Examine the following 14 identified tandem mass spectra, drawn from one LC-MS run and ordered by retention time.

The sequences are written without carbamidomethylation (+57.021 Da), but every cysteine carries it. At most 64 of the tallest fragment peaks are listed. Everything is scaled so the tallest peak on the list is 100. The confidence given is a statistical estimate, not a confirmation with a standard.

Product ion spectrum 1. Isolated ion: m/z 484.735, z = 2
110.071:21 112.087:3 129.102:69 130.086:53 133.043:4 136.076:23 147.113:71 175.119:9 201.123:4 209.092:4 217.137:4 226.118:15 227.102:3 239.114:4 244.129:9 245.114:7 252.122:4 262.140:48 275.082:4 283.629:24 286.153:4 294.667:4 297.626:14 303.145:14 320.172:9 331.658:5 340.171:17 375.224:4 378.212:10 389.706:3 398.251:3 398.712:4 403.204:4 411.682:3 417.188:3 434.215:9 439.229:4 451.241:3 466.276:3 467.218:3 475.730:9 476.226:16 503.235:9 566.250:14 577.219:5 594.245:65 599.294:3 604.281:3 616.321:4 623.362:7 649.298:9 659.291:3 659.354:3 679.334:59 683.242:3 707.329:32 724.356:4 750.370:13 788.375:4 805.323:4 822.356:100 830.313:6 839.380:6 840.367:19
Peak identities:
m/z 147.113: y1
m/z 262.140: y2
m/z 375.224: y3
m/z 649.298: y5
m/z 403.204: y6++
m/z 320.172: b2
m/z 434.215: b3
m/z 594.245: b4
m/z 297.626: b4++
m/z 707.329: b5
m/z 822.356: b6
m/z 411.682: b6++
m/z 129.102: y1-H2O
m/z 130.086: y1-NH3
m/z 244.129: y2-H2O
m/z 245.114: y2-NH3
m/z 788.375: y6-NH3
m/z 303.145: b2-NH3
m/z 417.188: b3-NH3
m/z 577.219: b4-NH3
m/z 805.323: b6-NH3
m/z 566.250: a4
m/z 679.334: a5
m/z 475.730: precursor-H2O++
m/z 476.226: precursor-NH3++
m/z 275.082: internal NC
m/z 112.087: imm. R-NH3
m/z 133.043: imm. C(cam)
m/z 136.076: imm. Y
Candidate peptides:
- YRNCIDK (99%)
Modifications: only the fixed ones
Monoisotopic mass: 967.4546 Da
Precursor neutral mass: 967.455 Da

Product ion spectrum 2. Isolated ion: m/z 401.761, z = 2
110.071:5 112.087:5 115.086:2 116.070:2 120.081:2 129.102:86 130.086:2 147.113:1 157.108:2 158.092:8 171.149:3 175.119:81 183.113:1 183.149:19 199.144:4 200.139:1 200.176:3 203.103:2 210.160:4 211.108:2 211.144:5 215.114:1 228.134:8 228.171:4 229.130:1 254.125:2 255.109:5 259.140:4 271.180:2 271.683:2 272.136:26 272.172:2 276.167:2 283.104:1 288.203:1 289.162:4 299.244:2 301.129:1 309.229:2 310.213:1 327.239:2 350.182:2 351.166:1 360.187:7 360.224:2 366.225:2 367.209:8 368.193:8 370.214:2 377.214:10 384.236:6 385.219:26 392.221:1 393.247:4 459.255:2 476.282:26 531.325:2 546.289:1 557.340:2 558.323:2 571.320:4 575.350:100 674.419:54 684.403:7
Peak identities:
m/z 175.119: y1
m/z 276.167: y2
m/z 377.214: y3
m/z 476.282: y4
m/z 575.350: y5
m/z 674.419: y6
m/z 228.171: b2
m/z 327.239: b3
m/z 157.108: y1-H2O
m/z 158.092: y1-NH3
m/z 259.140: y2-NH3
m/z 360.187: y3-NH3
m/z 459.255: y4-NH3
m/z 557.340: y5-H2O
m/z 558.323: y5-NH3
m/z 210.160: b2-H2O
m/z 211.144: b2-NH3
m/z 309.229: b3-H2O
m/z 310.213: b3-NH3
m/z 200.176: a2
m/z 299.244: a3
m/z 393.247: precursor-NH3++
m/z 171.149: internal VV-CO
m/z 199.144: internal VV
m/z 203.103: internal TT
m/z 112.087: imm. R-NH3
Candidate peptides:
- KVVVTTR (99%)
Modifications: none
Monoisotopic mass: 801.5072 Da
Precursor neutral mass: 801.507 Da

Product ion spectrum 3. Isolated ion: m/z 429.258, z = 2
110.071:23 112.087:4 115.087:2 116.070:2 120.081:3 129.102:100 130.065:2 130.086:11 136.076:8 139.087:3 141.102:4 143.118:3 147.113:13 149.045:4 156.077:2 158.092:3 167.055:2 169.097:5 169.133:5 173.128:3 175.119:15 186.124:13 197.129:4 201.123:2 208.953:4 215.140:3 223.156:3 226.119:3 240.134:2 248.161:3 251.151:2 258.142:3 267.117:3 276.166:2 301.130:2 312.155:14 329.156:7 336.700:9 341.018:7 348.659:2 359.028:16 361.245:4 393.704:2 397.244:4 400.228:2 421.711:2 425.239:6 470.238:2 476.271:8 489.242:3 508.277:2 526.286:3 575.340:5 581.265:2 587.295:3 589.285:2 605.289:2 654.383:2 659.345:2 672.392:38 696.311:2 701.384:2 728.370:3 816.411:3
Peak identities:
m/z 147.113: y1
m/z 248.161: y2
m/z 361.245: y3
m/z 476.271: y4
m/z 575.340: y5
m/z 672.392: y6
m/z 336.700: y6++
m/z 186.124: b2
m/z 129.102: y1-H2O
m/z 130.086: y1-NH3
m/z 654.383: y6-H2O
m/z 169.097: b2-NH3
m/z 240.134: b5-H2O++
m/z 312.155: internal PVD
m/z 425.239: internal PVDL
m/z 526.286: internal PVDLT
Candidate peptides:
- GKPVDLTK (99%)
Modifications: none
Monoisotopic mass: 856.5018 Da
Precursor neutral mass: 856.501 Da

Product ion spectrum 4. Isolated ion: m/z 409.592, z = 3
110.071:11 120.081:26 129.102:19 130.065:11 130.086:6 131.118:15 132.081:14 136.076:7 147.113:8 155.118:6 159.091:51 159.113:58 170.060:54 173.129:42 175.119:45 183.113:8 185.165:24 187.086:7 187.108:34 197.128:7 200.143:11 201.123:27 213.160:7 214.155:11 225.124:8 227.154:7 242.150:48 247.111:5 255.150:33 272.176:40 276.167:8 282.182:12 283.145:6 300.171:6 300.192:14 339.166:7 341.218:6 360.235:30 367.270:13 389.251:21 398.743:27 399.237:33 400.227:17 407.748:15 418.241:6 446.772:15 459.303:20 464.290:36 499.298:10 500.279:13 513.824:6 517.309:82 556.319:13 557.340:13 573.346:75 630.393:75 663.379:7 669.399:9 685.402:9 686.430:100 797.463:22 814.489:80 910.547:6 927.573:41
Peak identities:
m/z 175.119: y1
m/z 360.235: y3
m/z 459.303: y4
m/z 573.346: y5
m/z 686.430: y6
m/z 814.489: y7
m/z 407.748: y7++
m/z 927.573: y8
m/z 464.290: y8++
m/z 513.824: y9++
m/z 557.340: y10++
m/z 201.123: b2
m/z 300.192: b3
m/z 556.319: y5-NH3
m/z 669.399: y6-NH3
m/z 797.463: y7-NH3
m/z 399.237: y7-NH3++
m/z 910.547: y8-NH3
m/z 183.113: b2-H2O
m/z 282.182: b3-H2O
m/z 173.129: a2
m/z 159.113: internal SV-CO
m/z 185.165: internal VL-CO
m/z 187.108: internal SV
m/z 213.160: internal VL
m/z 214.155: internal LQ-CO
m/z 242.150: internal LQ
m/z 341.218: internal VLQ
Candidate peptides:
- LSVLQINVGKR (99%)
Modifications: none
Monoisotopic mass: 1225.7507 Da
Precursor neutral mass: 1225.754 Da

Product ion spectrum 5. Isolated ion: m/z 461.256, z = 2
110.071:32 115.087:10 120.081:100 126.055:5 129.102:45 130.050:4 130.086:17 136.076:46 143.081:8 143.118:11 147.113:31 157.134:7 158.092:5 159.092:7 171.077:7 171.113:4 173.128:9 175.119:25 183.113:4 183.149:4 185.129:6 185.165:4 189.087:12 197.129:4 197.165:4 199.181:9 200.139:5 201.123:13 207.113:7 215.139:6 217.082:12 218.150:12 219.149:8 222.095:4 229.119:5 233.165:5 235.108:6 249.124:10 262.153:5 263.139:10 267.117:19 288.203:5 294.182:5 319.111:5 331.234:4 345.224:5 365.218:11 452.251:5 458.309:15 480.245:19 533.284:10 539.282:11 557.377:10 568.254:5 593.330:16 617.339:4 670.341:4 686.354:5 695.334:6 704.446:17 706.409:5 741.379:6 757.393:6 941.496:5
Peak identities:
m/z 147.113: y1
m/z 218.150: y2
m/z 365.218: y3
m/z 480.245: y4
m/z 593.330: y5
m/z 706.409: y6
m/z 129.102: y1-H2O
m/z 130.086: y1-NH3
m/z 200.139: y2-H2O
m/z 201.123: y2-NH3
m/z 539.282: b5-H2O
m/z 686.354: b6-H2O
m/z 757.393: b7-H2O
m/z 452.251: precursor-H2O++
m/z 120.081: imm. F
Candidate peptides:
- QSLIDFAK (99%)
Modifications: none
Monoisotopic mass: 920.4967 Da
Precursor neutral mass: 920.497 Da

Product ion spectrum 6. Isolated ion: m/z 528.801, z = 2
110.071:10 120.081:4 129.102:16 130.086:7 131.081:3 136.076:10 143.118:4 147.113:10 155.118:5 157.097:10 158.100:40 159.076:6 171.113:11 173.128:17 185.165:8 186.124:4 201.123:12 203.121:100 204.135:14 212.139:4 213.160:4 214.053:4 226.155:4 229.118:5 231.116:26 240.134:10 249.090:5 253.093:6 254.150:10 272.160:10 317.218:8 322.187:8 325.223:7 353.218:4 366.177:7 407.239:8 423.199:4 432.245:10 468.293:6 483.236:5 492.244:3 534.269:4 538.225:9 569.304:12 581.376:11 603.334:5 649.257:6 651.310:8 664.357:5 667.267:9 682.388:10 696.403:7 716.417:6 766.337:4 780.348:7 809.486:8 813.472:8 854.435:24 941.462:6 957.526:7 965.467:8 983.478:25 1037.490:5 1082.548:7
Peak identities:
m/z 147.113: y1
m/z 603.334: y5
m/z 716.417: y6
m/z 813.472: y7
m/z 407.239: y7++
m/z 957.526: y9
m/z 157.097: b2
m/z 130.086: y1-NH3
m/z 129.102: a2
Candidate peptides:
- VGSPLDEIVK (90%)
Modifications: none
Monoisotopic mass: 1055.5863 Da
Precursor neutral mass: 1055.587 Da
Probably mixed in: MVLGTVEGDLHDIGK/3 at m/z 528.61, with y2 204.135, b2 231.116, y3 317.218, y4 432.245, y5 569.304, y6 682.388, y8 854.435, y9 983.478, y10 1082.548

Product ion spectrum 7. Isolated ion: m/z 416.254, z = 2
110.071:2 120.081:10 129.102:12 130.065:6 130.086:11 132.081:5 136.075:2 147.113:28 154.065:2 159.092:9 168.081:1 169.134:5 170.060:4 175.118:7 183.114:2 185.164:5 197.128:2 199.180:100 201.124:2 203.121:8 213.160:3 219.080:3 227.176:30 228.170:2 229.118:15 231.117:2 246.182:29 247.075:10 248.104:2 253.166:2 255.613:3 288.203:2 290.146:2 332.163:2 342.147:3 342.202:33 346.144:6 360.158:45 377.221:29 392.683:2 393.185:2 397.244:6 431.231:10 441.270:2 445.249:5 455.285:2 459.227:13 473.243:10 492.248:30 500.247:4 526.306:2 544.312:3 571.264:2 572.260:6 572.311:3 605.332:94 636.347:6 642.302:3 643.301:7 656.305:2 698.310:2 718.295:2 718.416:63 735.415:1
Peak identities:
m/z 147.113: y1
m/z 246.182: y2
m/z 377.221: y3
m/z 492.248: y4
m/z 605.332: y5
m/z 718.416: y6
m/z 227.176: b2
m/z 455.285: b4
m/z 129.102: y1-H2O
m/z 130.086: y1-NH3
m/z 228.170: y2-H2O
m/z 199.180: a2
m/z 201.124: internal LD-CO
m/z 203.121: internal MV-CO
m/z 219.080: internal DM-CO
m/z 229.118: internal LD
m/z 231.117: internal MV
m/z 247.075: internal DM
m/z 342.202: internal LLD
m/z 346.144: internal DMV
m/z 360.158: internal LDM
m/z 459.227: internal LDMV
m/z 473.243: internal LLDM
Candidate peptides:
- ILLDMVK (99%)
Modifications: none
Monoisotopic mass: 830.4936 Da
Precursor neutral mass: 830.493 Da

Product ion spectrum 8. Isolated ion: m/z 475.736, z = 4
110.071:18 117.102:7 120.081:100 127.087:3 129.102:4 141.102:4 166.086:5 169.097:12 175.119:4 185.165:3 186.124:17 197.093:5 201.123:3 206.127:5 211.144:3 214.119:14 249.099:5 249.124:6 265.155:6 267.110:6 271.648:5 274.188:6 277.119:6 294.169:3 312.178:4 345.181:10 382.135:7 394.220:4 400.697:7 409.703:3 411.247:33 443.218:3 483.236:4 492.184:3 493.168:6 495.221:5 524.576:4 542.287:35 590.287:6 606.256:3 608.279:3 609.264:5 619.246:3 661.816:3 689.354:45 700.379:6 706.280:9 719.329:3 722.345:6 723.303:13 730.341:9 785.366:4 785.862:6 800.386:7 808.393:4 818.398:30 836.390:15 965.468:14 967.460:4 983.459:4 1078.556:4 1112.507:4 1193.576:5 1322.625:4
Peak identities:
m/z 274.188: y2
m/z 411.247: y3
m/z 206.127: y3++
m/z 542.287: y4
m/z 271.648: y4++
m/z 689.354: y5
m/z 345.181: y5++
m/z 818.398: y6
m/z 409.703: y6++
m/z 965.468: y7
m/z 483.236: y7++
m/z 1078.556: y8
m/z 1193.576: y9
m/z 1322.625: y10
m/z 661.816: y10++
m/z 730.341: y11++
m/z 214.119: b2
m/z 394.220: y3-NH3
m/z 800.386: y6-H2O
m/z 400.697: y6-H2O++
m/z 785.366: y12-H2O++
m/z 785.862: y12-NH3++
m/z 197.093: b2-NH3
m/z 186.124: a2
m/z 249.099: internal HE-H2O
m/z 249.124: internal FE-CO
m/z 267.110: internal HE
m/z 277.119: internal FE
m/z 294.169: internal HR
m/z 382.135: internal HED
m/z 495.221: internal HEDI
m/z 110.071: imm. H
m/z 120.081: imm. F
Candidate peptides:
- VNVQHEDIFEFMHRV (99%)
Modifications: none
Monoisotopic mass: 1898.9098 Da
Precursor neutral mass: 1898.915 Da

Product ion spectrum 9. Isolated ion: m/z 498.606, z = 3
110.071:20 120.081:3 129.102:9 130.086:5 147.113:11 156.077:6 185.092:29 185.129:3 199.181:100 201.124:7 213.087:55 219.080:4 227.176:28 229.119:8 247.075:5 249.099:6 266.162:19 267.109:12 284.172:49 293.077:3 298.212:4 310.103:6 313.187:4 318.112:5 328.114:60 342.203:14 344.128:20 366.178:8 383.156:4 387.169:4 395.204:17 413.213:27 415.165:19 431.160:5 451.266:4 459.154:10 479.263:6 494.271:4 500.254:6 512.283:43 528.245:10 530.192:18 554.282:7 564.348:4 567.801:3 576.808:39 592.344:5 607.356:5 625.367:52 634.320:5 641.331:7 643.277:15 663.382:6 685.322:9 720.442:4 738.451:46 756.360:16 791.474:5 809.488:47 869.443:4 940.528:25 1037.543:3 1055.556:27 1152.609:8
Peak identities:
m/z 147.113: y1
m/z 284.172: y2
m/z 413.213: y3
m/z 512.283: y4
m/z 625.367: y5
m/z 313.187: y5++
m/z 738.451: y6
m/z 809.488: y7
m/z 940.528: y8
m/z 1055.556: y9
m/z 1152.609: y10
m/z 576.808: y10++
m/z 634.320: y11++
m/z 227.176: b2
m/z 342.203: b3
m/z 554.282: b5
m/z 685.322: b6
m/z 756.360: b7
m/z 869.443: b8
m/z 129.102: y1-H2O
m/z 130.086: y1-NH3
m/z 266.162: y2-H2O
m/z 395.204: y3-H2O
m/z 494.271: y4-H2O
m/z 607.356: y5-H2O
m/z 720.442: y6-H2O
m/z 791.474: y7-H2O
m/z 1037.543: y9-H2O
m/z 567.801: y10-H2O++
m/z 199.181: a2
m/z 185.092: internal DP-CO
m/z 185.129: internal AL
m/z 201.124: internal LD-CO
m/z 213.087: internal DP
m/z 219.080: internal DM-CO
m/z 229.119: internal LD
m/z 247.075: internal DM
m/z 249.099: internal EH-H2O
m/z 267.109: internal EH
m/z 298.212: internal ALL
m/z 318.112: internal DMA
m/z 328.114: internal DPD
m/z 344.128: internal PDM
m/z 366.178: internal VEH
m/z 415.165: internal PDMA
m/z 459.154: internal DPDM
m/z 479.263: internal LVEH
m/z 528.245: internal PDMAL
m/z 641.331: internal PDMALL
m/z 110.071: imm. H
Candidate peptides:
- LLDPDMALLVEHK (99%)
Modifications: none
Monoisotopic mass: 1492.7960 Da
Precursor neutral mass: 1492.796 Da

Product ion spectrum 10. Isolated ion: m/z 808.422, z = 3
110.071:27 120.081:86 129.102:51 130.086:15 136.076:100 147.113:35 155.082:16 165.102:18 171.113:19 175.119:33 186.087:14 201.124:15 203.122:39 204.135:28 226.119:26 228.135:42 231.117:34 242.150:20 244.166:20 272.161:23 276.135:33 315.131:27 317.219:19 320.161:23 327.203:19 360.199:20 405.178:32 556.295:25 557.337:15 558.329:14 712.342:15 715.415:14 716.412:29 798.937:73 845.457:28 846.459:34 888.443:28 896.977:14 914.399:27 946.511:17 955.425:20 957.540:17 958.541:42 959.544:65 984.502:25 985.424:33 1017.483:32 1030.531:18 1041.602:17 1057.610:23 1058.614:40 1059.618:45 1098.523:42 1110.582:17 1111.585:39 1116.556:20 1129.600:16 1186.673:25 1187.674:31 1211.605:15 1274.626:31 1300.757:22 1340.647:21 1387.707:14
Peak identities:
m/z 147.113: y1
m/z 204.135: y2
m/z 317.219: y3
m/z 244.166: y5++
m/z 1041.602: y11
m/z 896.977: y18++
m/z 946.511: y19++
m/z 171.113: b2
m/z 272.161: b3
m/z 129.102: y1-H2O
m/z 130.086: y1-NH3
m/z 110.071: imm. H
Candidate peptides:
- IGTMEVESALVDHPSVAEAAVIGK (90%)
Modifications: none
Monoisotopic mass: 2422.2414 Da
Precursor neutral mass: 2422.244 Da
Probably mixed in: FQEILAYEFDGQR/2 at m/z 808.39, with y1 175.119, b2 276.135, y3 360.199, b3 405.178, y7 914.399, y9 1098.523, y10 1211.605, y11 1340.647

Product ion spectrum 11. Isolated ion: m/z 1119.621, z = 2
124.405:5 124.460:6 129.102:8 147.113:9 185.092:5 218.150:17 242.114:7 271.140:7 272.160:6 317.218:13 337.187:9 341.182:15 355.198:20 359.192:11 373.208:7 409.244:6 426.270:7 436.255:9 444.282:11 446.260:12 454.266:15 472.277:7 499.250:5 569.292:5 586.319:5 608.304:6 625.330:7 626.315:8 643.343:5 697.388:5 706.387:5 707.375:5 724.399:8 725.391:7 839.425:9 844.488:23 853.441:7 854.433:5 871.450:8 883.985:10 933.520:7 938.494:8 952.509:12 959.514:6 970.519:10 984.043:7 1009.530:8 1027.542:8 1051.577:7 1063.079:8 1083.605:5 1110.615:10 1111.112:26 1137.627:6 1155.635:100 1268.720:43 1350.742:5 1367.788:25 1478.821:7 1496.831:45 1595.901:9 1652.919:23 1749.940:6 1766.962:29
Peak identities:
m/z 147.113: y1
m/z 218.150: y2
m/z 317.218: y3
m/z 446.260: y4
m/z 844.488: y7
m/z 959.514: y8
m/z 1155.635: y10
m/z 1268.720: y11
m/z 1367.788: y12
m/z 1496.831: y13
m/z 1595.901: y14
m/z 1652.919: y15
m/z 1766.962: y16
m/z 883.985: y16++
m/z 933.520: y17++
m/z 984.043: y18++
m/z 1063.079: y20++
m/z 272.160: b3
m/z 373.208: b4
m/z 472.277: b5
m/z 586.319: b6
m/z 643.343: b7
m/z 871.450: b9
m/z 970.519: b10
m/z 1083.605: b11
m/z 129.102: y1-H2O
m/z 1137.627: y10-H2O
m/z 1478.821: y13-H2O
m/z 1749.940: y16-NH3
m/z 355.198: b4-H2O
m/z 454.266: b5-H2O
m/z 569.292: b6-NH3
m/z 625.330: b7-H2O
m/z 626.315: b7-NH3
m/z 724.399: b8-H2O
m/z 853.441: b9-H2O
m/z 952.509: b10-H2O
m/z 444.282: a5
m/z 1110.615: precursor-H2O++
m/z 1111.112: precursor-NH3++
m/z 271.140: internal VNG
m/z 359.192: internal GTTV
Candidate peptides:
- IGTTVNGVEVLPVDRLEEVAK (99%)
Modifications: none
Monoisotopic mass: 2237.2267 Da
Precursor neutral mass: 2237.227 Da

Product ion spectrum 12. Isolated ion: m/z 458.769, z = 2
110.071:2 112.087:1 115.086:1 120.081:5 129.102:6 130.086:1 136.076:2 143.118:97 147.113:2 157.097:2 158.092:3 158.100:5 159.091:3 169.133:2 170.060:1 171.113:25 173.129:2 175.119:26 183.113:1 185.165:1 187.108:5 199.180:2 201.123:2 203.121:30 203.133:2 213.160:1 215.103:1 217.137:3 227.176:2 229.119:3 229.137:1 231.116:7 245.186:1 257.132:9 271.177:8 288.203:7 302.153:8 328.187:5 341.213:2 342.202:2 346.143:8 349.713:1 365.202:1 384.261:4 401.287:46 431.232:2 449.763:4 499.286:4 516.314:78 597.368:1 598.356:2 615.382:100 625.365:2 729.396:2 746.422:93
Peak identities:
m/z 175.119: y1
m/z 288.203: y2
m/z 401.287: y3
m/z 516.314: y4
m/z 615.382: y5
m/z 746.422: y6
m/z 171.113: b2
m/z 302.153: b3
m/z 158.092: y1-NH3
m/z 271.177: y2-NH3
m/z 384.261: y3-NH3
m/z 499.286: y4-NH3
m/z 597.368: y5-H2O
m/z 598.356: y5-NH3
m/z 729.396: y6-NH3
m/z 365.202: y6-NH3++
m/z 143.118: a2
m/z 449.763: precursor-H2O++
m/z 187.108: internal VD-CO
m/z 199.180: internal LL-CO
m/z 201.123: internal DL-CO
m/z 203.121: internal MV-CO
m/z 215.103: internal VD
m/z 227.176: internal LL
m/z 229.119: internal DL
m/z 231.116: internal MV
m/z 328.187: internal VDL
m/z 342.202: internal DLL
m/z 346.143: internal MVD
m/z 112.087: imm. R-NH3
Candidate peptides:
- GLMVDLLR (99%)
Modifications: none
Monoisotopic mass: 915.5212 Da
Precursor neutral mass: 915.523 Da

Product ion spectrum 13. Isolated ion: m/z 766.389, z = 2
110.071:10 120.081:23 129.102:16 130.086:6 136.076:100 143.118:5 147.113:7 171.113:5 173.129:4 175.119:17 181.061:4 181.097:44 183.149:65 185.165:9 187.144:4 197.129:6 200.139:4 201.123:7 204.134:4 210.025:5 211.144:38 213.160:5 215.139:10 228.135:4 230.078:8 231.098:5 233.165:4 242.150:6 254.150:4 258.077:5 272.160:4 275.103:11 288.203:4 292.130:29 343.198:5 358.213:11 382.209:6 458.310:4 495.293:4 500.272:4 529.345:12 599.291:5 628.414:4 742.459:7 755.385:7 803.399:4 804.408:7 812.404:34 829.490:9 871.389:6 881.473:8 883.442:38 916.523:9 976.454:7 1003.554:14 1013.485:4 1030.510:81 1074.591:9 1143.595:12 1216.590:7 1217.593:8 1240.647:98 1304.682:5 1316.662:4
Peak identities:
m/z 175.119: y1
m/z 599.291: y4
m/z 755.385: y6
m/z 812.404: y7
m/z 883.442: y8
m/z 1030.510: y9
m/z 1143.595: y10
m/z 1240.647: y11
m/z 292.130: b2
m/z 1013.485: y9-NH3
m/z 275.103: b2-NH3
m/z 183.149: internal PI-CO
m/z 211.144: internal PI
m/z 358.213: internal PIF
m/z 120.081: imm. F
m/z 136.076: imm. Y
Candidate peptides:
- YQPIFAGGVNYFR (99%)
Modifications: none
Monoisotopic mass: 1530.7619 Da
Precursor neutral mass: 1530.763 Da

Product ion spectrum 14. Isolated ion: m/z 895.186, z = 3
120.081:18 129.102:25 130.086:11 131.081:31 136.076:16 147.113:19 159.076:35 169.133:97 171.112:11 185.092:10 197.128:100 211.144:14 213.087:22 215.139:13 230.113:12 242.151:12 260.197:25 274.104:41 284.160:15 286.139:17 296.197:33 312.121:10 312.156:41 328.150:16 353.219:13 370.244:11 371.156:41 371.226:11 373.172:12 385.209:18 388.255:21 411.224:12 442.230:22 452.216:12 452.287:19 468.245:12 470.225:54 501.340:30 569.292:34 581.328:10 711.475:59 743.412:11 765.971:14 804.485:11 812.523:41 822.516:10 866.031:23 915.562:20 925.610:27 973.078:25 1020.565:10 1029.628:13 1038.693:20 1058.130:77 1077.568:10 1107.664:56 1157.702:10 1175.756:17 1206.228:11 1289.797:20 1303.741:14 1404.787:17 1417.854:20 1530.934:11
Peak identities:
m/z 147.113: y1
m/z 260.197: y2
m/z 388.255: y3
m/z 501.340: y4
m/z 711.475: y6
m/z 812.523: y7
m/z 925.610: y8
m/z 1038.693: y9
m/z 1175.756: y10
m/z 1289.797: y11
m/z 1417.854: y12
m/z 1530.934: y13
m/z 765.971: y13++
m/z 822.516: y14++
m/z 866.031: y15++
m/z 915.562: y16++
m/z 973.078: y17++
m/z 1029.628: y18++
m/z 1058.130: y19++
m/z 1107.664: y20++
m/z 159.076: b2
m/z 274.104: b3
m/z 371.156: b4
m/z 470.225: b5
m/z 569.292: b6
m/z 129.102: y1-H2O
m/z 130.086: y1-NH3
m/z 370.244: y3-H2O
m/z 371.226: y3-NH3
m/z 452.216: b5-H2O
m/z 131.081: a2
m/z 442.230: a5
m/z 169.133: internal PV-CO
m/z 171.112: internal GL
m/z 185.092: internal DP-CO
m/z 197.128: internal PV
m/z 211.144: internal PI
m/z 213.087: internal DP
m/z 215.139: internal LT
m/z 242.151: internal LQ
m/z 286.139: internal GLD
m/z 296.197: internal PVV
m/z 312.156: internal DPV
m/z 353.219: internal PVVG
m/z 385.209: internal VGLD
m/z 411.224: internal DPVV
m/z 452.287: internal PILQ
m/z 581.328: internal PVVGLD
Candidate peptides:
- SADPVVGLDVSLLQNHLLTPILQIK (99%)
Modifications: none
Monoisotopic mass: 2682.5320 Da
Precursor neutral mass: 2682.536 Da

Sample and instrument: Digestion enzyme: trypsin. The mass spectrometer used was Orbitrap Exploris 480, with HCD as the fragmentation method.